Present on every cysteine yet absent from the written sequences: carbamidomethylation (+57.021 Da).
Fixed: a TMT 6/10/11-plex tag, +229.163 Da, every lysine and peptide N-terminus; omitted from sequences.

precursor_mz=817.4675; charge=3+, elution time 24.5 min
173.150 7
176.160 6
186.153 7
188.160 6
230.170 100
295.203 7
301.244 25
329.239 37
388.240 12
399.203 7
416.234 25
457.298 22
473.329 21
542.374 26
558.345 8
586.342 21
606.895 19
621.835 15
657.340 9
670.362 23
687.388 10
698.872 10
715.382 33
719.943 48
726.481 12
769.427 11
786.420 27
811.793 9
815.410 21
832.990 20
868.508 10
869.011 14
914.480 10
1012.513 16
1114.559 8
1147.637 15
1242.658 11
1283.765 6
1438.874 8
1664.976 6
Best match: VQEEAPEPEEKPRPK
Estimated confidence: confident, 99%
Calculated mass: 2449.3785 Da
Precursor error: +0.9 ppm
Share of listed intensity explained: 69%
Backbone bonds with an ion: 10 of 14
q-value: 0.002
Precursor neutral mass: 2449.381 Da
Order not shown by the fragments: P6-E7, P8-E9, P12-R13, P14-K15
Fragment matches:
* 230.170 = cleaved tag
* 301.244 = a1
* 329.239 = b1
* 457.298 = b2
* 473.329 = y2
* 542.374 = y5(2+)
* 558.345 = a3
* 586.342 = b3
* 606.895 = y6(2+)
* 687.388 = a4
* 715.382 = b4
* 719.943 = y8(2+)
* 726.481 = y4
* 786.420 = b5
* 811.793 = precursor-17(3+)
* 832.990 = y10(2+)
* 868.508 = y11(2+)
* 869.011 = y11(2+) M+1
* 1012.513 = b7
* 1438.874 = y8
* 1664.976 = y10

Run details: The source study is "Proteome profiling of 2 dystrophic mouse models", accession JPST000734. Organism(s): Mus musculus. Conditions of this sample: strain: C57BL/6 background; material: tibialis anterior muscle; health: mixed: healthy and Duchenne muscular dystrophy models; time: 16 weeks of age; multiplexed genotypes: wild type, mdx, mdx52 (3 mice each); fraction: IEF fraction 66. Protein cleavage by trypsin. For these measurements the instrument was Q Exactive and fragmentation was done by HCD.